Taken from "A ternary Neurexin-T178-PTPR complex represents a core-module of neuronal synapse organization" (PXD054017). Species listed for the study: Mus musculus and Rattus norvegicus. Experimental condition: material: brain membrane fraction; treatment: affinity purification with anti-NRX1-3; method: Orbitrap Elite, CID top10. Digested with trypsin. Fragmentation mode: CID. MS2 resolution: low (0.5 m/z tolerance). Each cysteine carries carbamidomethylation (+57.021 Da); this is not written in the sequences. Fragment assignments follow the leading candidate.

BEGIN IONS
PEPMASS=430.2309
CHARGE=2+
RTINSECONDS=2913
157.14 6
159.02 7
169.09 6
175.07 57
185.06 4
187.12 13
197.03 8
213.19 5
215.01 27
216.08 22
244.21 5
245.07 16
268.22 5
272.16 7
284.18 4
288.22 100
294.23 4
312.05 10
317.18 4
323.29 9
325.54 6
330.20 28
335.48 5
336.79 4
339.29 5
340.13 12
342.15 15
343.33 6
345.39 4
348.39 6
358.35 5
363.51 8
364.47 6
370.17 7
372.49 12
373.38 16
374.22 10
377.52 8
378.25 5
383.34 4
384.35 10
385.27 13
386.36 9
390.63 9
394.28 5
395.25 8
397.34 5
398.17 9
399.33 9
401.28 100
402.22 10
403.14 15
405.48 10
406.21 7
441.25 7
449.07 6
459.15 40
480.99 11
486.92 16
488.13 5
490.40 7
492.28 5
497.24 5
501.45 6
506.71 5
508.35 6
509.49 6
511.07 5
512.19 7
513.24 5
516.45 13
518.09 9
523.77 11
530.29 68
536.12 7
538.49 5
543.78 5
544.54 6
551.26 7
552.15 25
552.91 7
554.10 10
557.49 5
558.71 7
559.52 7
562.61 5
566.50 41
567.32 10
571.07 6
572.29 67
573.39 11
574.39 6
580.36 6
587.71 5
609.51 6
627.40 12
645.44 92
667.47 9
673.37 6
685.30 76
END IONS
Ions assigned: 175.07 -> y1; 288.22 -> y2; 401.28 -> y3; 530.29 -> y4; 645.44 -> y5; 323.29 -> y5++; 215.01 -> b2; 330.20 -> b3; 459.15 -> b4; 572.29 -> b5; 685.30 -> b6; 157.14 -> y1-H2O; 197.03 -> b2-H2O; 312.05 -> b3-H2O; 441.25 -> b4-H2O; 187.12 -> a2; 402.22 -> y3 isotope; 573.39 -> b5 isotope
ID: [Formyl]-SVDEIIR [0.65] / [Formyl]-SVDEILR [0.20] / S[Formyl]VDEIIR [0.05]
Measured neutral mass: 858.447 Da